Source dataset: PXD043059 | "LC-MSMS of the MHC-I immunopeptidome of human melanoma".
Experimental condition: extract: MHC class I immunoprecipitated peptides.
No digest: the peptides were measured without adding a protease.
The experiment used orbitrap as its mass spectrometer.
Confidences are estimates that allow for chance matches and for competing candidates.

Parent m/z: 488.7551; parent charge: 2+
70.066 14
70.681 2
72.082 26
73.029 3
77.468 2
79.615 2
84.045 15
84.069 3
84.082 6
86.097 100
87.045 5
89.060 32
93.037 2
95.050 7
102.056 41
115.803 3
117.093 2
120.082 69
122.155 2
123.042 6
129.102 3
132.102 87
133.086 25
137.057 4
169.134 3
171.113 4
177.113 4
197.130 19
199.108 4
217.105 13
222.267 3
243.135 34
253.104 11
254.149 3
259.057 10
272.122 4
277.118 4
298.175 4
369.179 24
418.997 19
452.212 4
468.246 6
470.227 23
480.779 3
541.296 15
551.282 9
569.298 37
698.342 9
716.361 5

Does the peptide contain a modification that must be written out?
The answer is no.

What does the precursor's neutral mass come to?
975.496 Da = 2 × (m/z − 1.00728).

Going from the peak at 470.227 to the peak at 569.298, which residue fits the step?
With a residue mass of 99.068, valine (V) matches the gap of 99.071.

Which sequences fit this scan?
TPVGDVFEL
ID confidence: 99%

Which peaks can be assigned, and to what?
imm. P at 70.07 | imm. V at 72.08 | imm. E-H2O at 84.05 | imm. L/I at 86.10 | imm. E at 102.06 | imm. F at 120.08 | y1 at 132.10 | PV-CO internal at 169.13 | a2 at 171.11 | PV internal at 197.13 | b2 at 199.11 | y2-H2O at 243.14 | PVG internal at 254.15 | FE internal at 277.12 | b3 at 298.18 | PVGD internal at 369.18 | b5-H2O at 452.21 | PVGDV internal at 468.25 | b5 at 470.23 | b6-H2O at 551.28 | b6 at 569.30 | b7-H2O at 698.34 | b7 at 716.36

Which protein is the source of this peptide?
Dolichyl-diphosphooligosaccharide--protein glycosyltransferase subunit 2 (RPN2, P04844), residues 326 to 334.

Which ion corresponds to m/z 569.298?
m/z 569.298 is due to b6, that is, the first 6 residues (TPVGDV), charge 1+.

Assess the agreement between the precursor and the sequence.
The error is +4.4 ppm, given a calculated m/z of 488.7529.

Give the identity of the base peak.
mz=86.097; ion=imm. L/I; description=the immonium ion of leucine or isoleucine